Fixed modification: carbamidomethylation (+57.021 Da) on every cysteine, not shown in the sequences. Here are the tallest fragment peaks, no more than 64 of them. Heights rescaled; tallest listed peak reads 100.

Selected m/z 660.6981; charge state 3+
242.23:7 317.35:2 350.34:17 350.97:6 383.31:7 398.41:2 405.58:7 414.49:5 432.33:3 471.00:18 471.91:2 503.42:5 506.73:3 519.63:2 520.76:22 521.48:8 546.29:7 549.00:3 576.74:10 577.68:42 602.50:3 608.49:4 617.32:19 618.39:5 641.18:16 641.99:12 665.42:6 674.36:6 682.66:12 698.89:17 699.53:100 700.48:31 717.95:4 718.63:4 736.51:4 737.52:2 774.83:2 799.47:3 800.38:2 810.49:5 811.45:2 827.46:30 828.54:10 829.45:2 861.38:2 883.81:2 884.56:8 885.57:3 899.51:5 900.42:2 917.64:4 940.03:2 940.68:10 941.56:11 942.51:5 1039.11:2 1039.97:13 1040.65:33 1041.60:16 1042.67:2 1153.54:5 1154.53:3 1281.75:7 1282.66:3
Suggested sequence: VGPEYAGPLGVLQPVADGLK
Estimated probability: 0.99
Alternatives: none close
Elemental formula: C91H146N22O27
Theoretical neutral mass: 1979.0728 Da
Source protein: NAD(P)H-quinone oxidoreductase subunit 1 (ndhA, Q8KX60)
Precursor neutral mass: 1979.072 Da
Matched peaks:
- y3+, 317.35
- y4+, 432.33
- y5+, 503.42
- y6+, 602.50
- y7+, 699.53
- y7++, 350.34
- y8+, 827.46
- y9+, 940.68
- y9++, 471.00
- y11++, 549.00
- y14++, 682.66
- y15++, 717.95
- y16++, 799.47
- b4+, 383.31
- b5+, 546.29
- b6+, 617.32
- b7+, 674.36
- b9+, 884.56
- b10+, 941.56
- b11+, 1040.65
- b12++, 577.68
- b13+, 1281.75
- b19++, 917.64
- y2-H2O+, 242.23
- y8-NH3+, 810.49
- b11++ or y10++, 520.76
- b6+ M+1, 618.39
- y7+ M+1, 700.48
- y8-NH3+ M+1, 811.45
- y8+ M+1, 828.54
- b9+ M+1, 885.57
- b10+ M+1, 942.51
- b11+ M+1, 1041.60
- b13+ M+1, 1282.66

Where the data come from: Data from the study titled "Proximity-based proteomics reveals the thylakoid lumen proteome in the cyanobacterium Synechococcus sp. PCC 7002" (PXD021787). Organisms in this study: Synechococcus sp. and Picosynechococcus sp. PCC 7002. Experimental condition: strain: PCC 7002; material: cells; medium: A+ medium, 37 °C, continuous light; treatment: biotin-phenol 2.5 mM 30 min then H2O2 10 mM 1 min (APEX2 labelling); extract: streptavidin enrichment of biotinylated proteins, on-bead trypsin digest. Digestion of the proteins employed trypsin. The data come from Q Exactive HF-X. Fragments were measured at unit resolution, so match them within 0.5 m/z.